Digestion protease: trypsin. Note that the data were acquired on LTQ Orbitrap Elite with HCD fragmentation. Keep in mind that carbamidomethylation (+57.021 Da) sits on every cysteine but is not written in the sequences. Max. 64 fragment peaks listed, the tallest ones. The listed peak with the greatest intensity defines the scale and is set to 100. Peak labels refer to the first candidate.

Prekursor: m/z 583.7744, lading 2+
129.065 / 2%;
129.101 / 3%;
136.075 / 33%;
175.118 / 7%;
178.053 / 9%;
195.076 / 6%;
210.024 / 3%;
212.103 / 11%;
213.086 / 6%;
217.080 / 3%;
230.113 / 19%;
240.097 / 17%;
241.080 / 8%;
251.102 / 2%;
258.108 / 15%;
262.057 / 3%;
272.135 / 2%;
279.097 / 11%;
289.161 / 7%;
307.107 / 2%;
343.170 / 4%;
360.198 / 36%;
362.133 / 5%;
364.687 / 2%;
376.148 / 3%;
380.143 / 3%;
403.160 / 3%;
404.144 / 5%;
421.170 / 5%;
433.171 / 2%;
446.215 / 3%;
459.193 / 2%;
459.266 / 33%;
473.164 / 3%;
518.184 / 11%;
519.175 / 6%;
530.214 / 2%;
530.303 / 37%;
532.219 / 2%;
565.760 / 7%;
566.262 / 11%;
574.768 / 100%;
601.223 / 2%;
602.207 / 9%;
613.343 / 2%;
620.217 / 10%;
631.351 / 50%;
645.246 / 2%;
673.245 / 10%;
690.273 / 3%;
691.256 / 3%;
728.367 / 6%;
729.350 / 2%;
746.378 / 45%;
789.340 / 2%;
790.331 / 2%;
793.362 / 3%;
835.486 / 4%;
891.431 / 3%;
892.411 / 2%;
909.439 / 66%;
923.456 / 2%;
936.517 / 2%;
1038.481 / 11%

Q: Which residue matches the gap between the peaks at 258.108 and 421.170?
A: With a residue mass of 163.063, tyrosine (Y) matches the gap of 163.062.

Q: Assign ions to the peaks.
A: y_1 +R (175.118); y_2 +N (289.161); y_3 +A (360.198); y_4 +V (459.266); y_5 +A (530.303); y_6 +T (631.351); y_7 +D (746.378); y_8 +Y (909.439); y_9 +E (1038.481); b_2 +QE (258.108); b_3 +Y (421.170); y_2-NH3 (272.135); y_3-NH3 (343.170); y_6-H2O (613.343); y_7-H2O (728.367); y_7-NH3 (729.350); y_7-H2O++ (364.687); y_8-H2O (891.431); y_8-NH3 (892.411); y_8-H2O++ (446.215); b_2-H2O (240.097); b_2-NH3 (241.080); b_3-H2O (403.160); b_3-NH3 (404.144); b_4-H2O (518.184); b_4-NH3 (519.175); b_5-NH3 (620.217); b_6-H2O (690.273); b_6-NH3 (691.256); b_7-H2O (789.340); b_7-NH3 (790.331); a_2 (230.113); precursor-H2O++ (574.768); int. DT (217.080); int. YD-CO (251.102); int. YD (279.097); int. YDT-H2O (362.133); int. YDT (380.143); immonium Y (136.075)

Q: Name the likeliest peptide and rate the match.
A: QEYDTAVANR (very high)